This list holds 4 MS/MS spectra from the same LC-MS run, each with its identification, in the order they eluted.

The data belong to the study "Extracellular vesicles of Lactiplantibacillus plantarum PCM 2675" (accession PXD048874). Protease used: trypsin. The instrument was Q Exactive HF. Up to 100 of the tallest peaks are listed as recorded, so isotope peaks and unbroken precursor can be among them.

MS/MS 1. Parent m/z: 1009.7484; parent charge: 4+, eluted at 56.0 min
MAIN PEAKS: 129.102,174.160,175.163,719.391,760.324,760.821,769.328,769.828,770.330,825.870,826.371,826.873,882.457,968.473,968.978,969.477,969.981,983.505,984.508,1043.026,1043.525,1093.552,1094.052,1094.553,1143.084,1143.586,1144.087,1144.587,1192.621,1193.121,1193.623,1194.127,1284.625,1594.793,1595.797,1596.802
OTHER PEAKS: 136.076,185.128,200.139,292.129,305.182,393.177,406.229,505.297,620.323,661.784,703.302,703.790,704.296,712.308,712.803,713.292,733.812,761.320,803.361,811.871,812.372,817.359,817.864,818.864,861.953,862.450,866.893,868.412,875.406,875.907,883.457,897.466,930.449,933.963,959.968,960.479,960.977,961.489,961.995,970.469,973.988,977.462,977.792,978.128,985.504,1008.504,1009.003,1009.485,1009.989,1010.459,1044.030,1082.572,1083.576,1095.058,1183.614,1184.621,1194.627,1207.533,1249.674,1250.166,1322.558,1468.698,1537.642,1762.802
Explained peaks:
  129.10 y1-H2O
  769.33 b15^2
  1143.59 y21^2 iso1
  1193.12 y22^2 iso1
  1193.62 y22^2 iso2
  1192.62 y22^2
  983.51 y9
  1143.08 y21^2
  1144.09 y21^2 iso2
  825.87 b16^2
  826.37 b16^2 iso1
  769.83 b15^2 iso1
  1594.79 y15
  1093.55 y20^2
  1094.55 y20^2 iso2
  1094.05 y20^2 iso1
  1595.80 y15 iso1
  826.87 b16^2 iso2
  984.51 y9 iso1
  719.39 y7
  770.33 b15^2 iso2
  760.82 b15-NH3^2
  1194.13 y22^2 iso3
  882.46 y8
  1144.59 y21^2 iso3
  760.32 b15-H2O^2
  1043.03 y19^2
  1043.53 y19^2 iso1
  1596.80 y15 iso2
  875.41 b17^2
  620.32 y6
  406.23 y4
  712.31 b14^2
  761.32 b15-NH3^2 iso1
  1082.57 y10
  505.30 y5
  875.91 b17^2 iso1
  1184.62 y11 iso1
  1183.61 y11
  1095.06 y20^2 iso3
  817.36 b16-NH3^2
  862.45 y16^2 iso1
  305.18 y3
  712.80 b14^2 iso1
  1044.03 y19^2 iso2
  703.79 b14-NH3^2
  1537.64 b15
  185.13 b2
  861.95 y16^2
  817.86 b16-NH3^2 iso1
  703.30 b14-H2O^2
  1083.58 y10 iso1
  985.50 y9 iso2
  200.14 int. AK
  661.78 b13^2
  883.46 y8 iso1
  1207.53 b12
  292.13 int. YQ
  897.47 y17^2
  136.08 imm. Y
  393.18 int. TYQ
  704.30 b14-NH3^2 iso1
  866.89 b17-NH3^2
  1322.56 b13
Peptide: IAGNDEVHNADADTNIVVTYQAKPENATVTYVDVTTGK with an M+2 precursor (99%)
Cleavages seen: 21 of 37

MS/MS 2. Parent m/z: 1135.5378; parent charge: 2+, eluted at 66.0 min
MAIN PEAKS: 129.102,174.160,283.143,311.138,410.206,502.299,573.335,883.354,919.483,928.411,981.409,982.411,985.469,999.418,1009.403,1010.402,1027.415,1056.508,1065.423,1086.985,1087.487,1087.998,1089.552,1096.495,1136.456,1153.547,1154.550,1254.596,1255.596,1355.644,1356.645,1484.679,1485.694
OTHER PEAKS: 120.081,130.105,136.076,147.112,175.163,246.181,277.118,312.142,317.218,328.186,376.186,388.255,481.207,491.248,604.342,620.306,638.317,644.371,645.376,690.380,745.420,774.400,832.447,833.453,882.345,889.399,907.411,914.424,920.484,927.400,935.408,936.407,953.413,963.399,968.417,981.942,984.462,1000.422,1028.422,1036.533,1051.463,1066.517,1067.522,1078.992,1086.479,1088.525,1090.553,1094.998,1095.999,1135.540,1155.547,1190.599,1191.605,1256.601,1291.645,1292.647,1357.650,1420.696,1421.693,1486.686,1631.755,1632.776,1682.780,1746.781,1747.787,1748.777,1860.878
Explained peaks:
  129.10 y1-H2O
  311.14 b2
  410.21 b3
  1355.64 y14
  283.14 a2
  1254.60 y13
  1153.55 y12
  919.48 y10
  1255.60 y13 iso1
  1484.68 y15
  573.34 y6
  1154.55 y12 iso1
  1356.65 y14 iso1
  502.30 y5
  1485.69 y15 iso1
  1089.55 y12-CH4SO
  317.22 y3
  1291.65 y14-CH4SO
  388.26 y4
  120.08 imm. F
  1747.79 y17 iso1
  644.37 y7
  312.14 b2 iso1
  1190.60 y13-CH4SO
  745.42 y8
  136.08 imm. Y
  920.48 y10 iso1
  246.18 y2
  1420.70 y15-CH4SO
  832.45 y9
  1682.78 y17-CH4SO
  1746.78 y17
  1631.76 y16
  1486.69 y15 iso2
  638.32 b5
  130.11 y1-H2O iso1
  1090.55 y12-CH4SO iso1
  620.31 b5-H2O
  147.11 y1
  1066.52 y11
  1357.65 y14 iso2
  645.38 y7 iso1
  328.19 int. VLD
  1155.55 y12 iso2
  1256.60 y13 iso2
  491.25 int. YVLD
  1067.52 y11 iso1
  1292.65 y14-CH4SO iso1
  914.42 b7
  376.19 int. LDF
  1748.78 y17 iso2
  1421.69 y15-CH4SO iso1
  1191.61 y13-CH4SO iso1
  833.45 y9 iso1
Peptide: FYVLDFETTSM(+15.99)SSTAANAAVK with an M+1 precursor (99%)
Cleavages seen: 19 of 20

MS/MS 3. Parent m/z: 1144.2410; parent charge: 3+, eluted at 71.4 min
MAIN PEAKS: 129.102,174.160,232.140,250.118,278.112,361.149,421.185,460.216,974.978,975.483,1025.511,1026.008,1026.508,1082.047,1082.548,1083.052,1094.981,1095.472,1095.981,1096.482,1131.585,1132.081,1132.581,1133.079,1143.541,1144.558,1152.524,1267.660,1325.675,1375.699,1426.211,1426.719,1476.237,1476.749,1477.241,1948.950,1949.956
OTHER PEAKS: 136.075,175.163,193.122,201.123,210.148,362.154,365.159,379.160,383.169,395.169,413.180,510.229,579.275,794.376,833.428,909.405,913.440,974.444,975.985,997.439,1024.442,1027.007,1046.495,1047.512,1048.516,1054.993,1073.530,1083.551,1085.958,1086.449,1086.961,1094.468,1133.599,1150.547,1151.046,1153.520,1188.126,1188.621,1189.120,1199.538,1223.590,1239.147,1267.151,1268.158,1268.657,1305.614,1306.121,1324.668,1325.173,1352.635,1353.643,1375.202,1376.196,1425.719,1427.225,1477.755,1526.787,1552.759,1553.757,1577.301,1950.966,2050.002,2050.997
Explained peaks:
  361.15 b3-H2O
  1132.08 y21^2 iso1
  1025.51 y19^2
  1267.66 y24^2 iso1
  1082.55 y20^2 iso1
  1082.05 y20^2
  1477.24 y28^2 iso2
  278.11 b2
  974.98 y18^2
  1083.05 y20^2 iso2
  1476.75 y28^2 iso1
  975.48 y18^2 iso1
  1026.51 y19^2 iso2
  1426.21 y27^2 iso1
  1026.01 y19^2 iso1
  232.14 y2
  1131.59 y21^2
  460.22 b4-H2O
  1132.58 y21^2 iso2
  1948.95 y18
  1325.68 y25^2 iso2
  1375.70 b26^2 iso1
  1949.96 y18 iso1
  250.12 a2
  1426.72 y27^2 iso2
  1152.52 y10
  1133.08 y21^2 iso3
  1476.24 y28^2
  379.16 b3
  1188.62 y22^2 iso1
  1325.17 y25^2 iso1
  1188.13 y22^2
  909.41 y8
  1477.76 y28^2 iso3
  1352.64 y12
  1324.67 y25^2
  1267.15 y24^2
  1353.64 y12 iso1
  2051.00 y19 iso1
  1376.20 b26^2 iso2
  1153.52 y10 iso1
  1268.66 y24^2 iso3
  1427.23 y27^2 iso3
  1375.20 b26^2
  975.99 y18^2 iso2
  1425.72 y27^2
  1189.12 y22^2 iso2
  1073.53 y20-NH3^2
  794.38 y7
  1950.97 y18 iso2
  833.43 y15^2
  1027.01 y19^2 iso3
  1553.76 y14 iso1
  1083.55 y20^2 iso3
  1268.16 y24^2 iso2
  2050.00 y19
  201.12 int. TV
  510.23 y4
  579.28 b5
  1024.44 y9
  362.15 b3-H2O iso1
  136.08 imm. Y
  1552.76 y14
Peptide: NYTVTTTDGTLVITPADLTVTVKDDNAVYDGR with an M+2 precursor (99%)
Cleavages seen: 21 of 31

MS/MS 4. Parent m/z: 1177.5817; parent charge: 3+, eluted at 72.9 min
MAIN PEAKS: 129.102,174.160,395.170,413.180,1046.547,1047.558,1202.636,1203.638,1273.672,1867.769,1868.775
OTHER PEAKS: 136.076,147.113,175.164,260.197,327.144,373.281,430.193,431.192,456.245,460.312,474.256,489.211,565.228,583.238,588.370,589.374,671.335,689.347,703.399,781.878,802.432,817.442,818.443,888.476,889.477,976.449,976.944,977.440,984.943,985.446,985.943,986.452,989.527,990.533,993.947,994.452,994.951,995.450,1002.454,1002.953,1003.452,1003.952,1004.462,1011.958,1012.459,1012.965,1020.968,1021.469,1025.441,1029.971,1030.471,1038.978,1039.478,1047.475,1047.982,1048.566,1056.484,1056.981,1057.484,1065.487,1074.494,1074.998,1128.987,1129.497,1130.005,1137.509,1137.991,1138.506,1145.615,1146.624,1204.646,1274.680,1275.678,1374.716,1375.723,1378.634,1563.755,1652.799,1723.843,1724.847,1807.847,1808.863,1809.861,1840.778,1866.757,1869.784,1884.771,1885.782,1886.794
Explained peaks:
  1046.55 y11
  129.10 y1-H2O
  1202.64 y13
  1047.56 y11 iso1
  1203.64 y13 iso1
  1273.67 y14
  588.37 y6
  888.48 y9
  989.53 y10
  1274.68 y14 iso1
  1145.62 y12
  1374.72 y15
  889.48 y9 iso1
  460.31 y4
  802.43 b8
  817.44 y8
  1204.65 y13 iso2
  1375.72 y15 iso1
  1048.57 y11 iso2
  1146.62 y12 iso1
  689.35 b7
  818.44 y8 iso1
  589.37 y6 iso1
  990.53 y10 iso1
  1723.84 y18
  1378.63 b14
  373.28 y3
  1652.80 y17
  260.20 y2
  703.40 y7
  474.26 b5
  671.34 b7-H2O
  456.25 b5-H2O
  1275.68 y14 iso2
  1724.85 y18 iso1
  136.08 imm. Y
  147.11 y1
Peptide: LSSSVSQLSDGSTELASGVADYTAGVGTANDGASLLK with an M+2 precursor (99%)
Cleavages seen: 20 of 36